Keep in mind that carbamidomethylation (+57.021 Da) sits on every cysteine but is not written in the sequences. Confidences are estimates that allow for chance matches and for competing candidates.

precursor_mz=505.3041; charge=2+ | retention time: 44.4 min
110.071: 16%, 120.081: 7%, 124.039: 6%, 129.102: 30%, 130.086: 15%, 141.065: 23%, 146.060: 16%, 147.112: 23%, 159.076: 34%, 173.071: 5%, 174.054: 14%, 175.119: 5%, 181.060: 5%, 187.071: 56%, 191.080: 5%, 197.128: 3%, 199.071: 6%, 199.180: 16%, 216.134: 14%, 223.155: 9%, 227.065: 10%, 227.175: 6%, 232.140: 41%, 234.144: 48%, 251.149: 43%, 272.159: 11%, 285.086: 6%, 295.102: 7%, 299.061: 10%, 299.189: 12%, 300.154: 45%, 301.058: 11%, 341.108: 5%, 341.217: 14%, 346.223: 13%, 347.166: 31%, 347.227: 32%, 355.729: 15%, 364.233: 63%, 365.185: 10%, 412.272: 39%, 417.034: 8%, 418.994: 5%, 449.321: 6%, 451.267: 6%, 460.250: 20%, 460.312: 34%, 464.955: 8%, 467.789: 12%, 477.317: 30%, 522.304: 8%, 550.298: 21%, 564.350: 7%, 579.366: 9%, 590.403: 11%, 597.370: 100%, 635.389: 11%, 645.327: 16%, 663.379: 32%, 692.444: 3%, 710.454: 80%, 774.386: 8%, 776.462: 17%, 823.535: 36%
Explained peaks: {"y_5": 597.370, "y_6": 710.454, "internal IIH": 364.233, "b_2": 187.071, "y_2": 234.144, "b_3": 300.154, "internal IH": 251.149, "y_7(2+)": 412.272, "y_7": 823.535, "y_4": 460.312, "a_2": 159.076, "b_6": 663.379, "y_3": 347.227, "y_1-H2O": 129.102, "internal IIHL": 477.317, "y_1": 147.112, "b_5": 550.298, "b_7": 776.462, "internal II-CO": 199.180, "H immonium": 110.071, "y_6(2+)": 355.729, "y_1-NH3": 130.086, "y_2-H2O": 216.134, "y_5(2+)": 299.189, "y_8-H2O(2+)": 467.789, "a_6": 635.389, "a_3": 272.159, "internal IH-CO": 223.155, "a_5": 522.304, "internal II": 227.175, "internal HLIS": 451.267, "y_6-H2O": 692.444}
Best candidate: GEIIHLISK 99%
Modifications: none
Monoisotopic mass: 1008.5968 Da
Precursor mass error: -3.1 ppm
Bond coverage: 7 of 8

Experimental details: Species: Homo sapiens. For these spectra the fragmentation method was HCD.